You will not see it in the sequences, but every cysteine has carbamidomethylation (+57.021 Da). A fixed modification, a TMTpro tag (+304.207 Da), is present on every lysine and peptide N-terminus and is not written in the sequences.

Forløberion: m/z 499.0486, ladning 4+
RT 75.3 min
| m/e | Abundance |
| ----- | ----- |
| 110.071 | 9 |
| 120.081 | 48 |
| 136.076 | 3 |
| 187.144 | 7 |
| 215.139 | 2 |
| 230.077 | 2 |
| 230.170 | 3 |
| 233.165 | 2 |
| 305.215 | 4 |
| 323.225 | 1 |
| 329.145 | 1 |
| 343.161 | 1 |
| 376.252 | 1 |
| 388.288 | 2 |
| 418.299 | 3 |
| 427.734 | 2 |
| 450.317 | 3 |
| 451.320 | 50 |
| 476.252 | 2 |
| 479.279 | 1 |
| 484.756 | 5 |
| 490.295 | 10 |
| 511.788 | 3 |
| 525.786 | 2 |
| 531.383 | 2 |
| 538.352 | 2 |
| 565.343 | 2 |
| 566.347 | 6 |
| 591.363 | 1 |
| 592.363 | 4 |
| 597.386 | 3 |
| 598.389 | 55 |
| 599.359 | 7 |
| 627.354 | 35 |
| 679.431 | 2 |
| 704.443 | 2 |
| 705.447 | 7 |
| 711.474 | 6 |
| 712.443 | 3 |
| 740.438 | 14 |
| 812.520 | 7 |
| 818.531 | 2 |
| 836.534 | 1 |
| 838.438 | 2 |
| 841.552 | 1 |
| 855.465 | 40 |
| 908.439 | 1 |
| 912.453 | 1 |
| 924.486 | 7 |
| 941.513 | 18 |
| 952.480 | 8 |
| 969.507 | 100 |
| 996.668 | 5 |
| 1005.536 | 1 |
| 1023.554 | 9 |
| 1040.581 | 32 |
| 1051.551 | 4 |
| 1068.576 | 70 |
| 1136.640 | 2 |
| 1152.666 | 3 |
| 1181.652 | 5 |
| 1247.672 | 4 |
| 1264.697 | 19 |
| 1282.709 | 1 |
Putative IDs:
  ANHLDNVITIFK (prob. 0.99)
Mods: only the fixed ones
Molecular formula: C79[13C]14H151N19[15N]4O24
Calculated mass: 1992.1653 Da
Precursor error: -0.0 ppm
Backbone bonds with an ion: 11 of 11
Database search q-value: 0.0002
Residues whose order the peaks leave open: none
Marked peaks:
451.320	y1 +K
598.389	y2 +F
711.474	y3 +I
812.520	y4 +T
376.252	b1 +A
490.295	b2 +N
627.354	b3 +H
740.438	b4 +L
855.465	b5 +D
969.507	b6 +N
1068.576	b7 +V
1181.652	b8 +I
1282.709	b9 +T
838.438	b5-NH3
952.480	b6-NH3
476.252	b6-H2O++
1051.551	b7-NH3
525.786	b7-H2O++
1264.697	b9-H2O
599.359	a3
712.443	a4
941.513	a6
1040.581	a7
187.144	int(IT-CO)
215.139	int(IT)
230.077	int(DN)
329.145	int(DNV)
343.161	int(LDN)
110.071	Imm-H
120.081	Imm-F
305.215	cleaved tag
Looks chimeric with: SSILLIDK (3+), giving b2 479.279, y2 566.347, b3 592.363, y3 679.431, b4 705.447, b5 818.531

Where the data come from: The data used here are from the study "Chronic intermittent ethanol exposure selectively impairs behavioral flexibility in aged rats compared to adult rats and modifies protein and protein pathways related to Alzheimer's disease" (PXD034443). The sample analysed here came from Rattus norvegicus. Recorded for this sample: material: hippocampus; time: young adult (8 weeks old at start); tmt mix: ethanol gavage and water gavage rats; fraction: 14. Peptides were generated by digestion with trypsin. The peptides were measured on Q Exactive HF.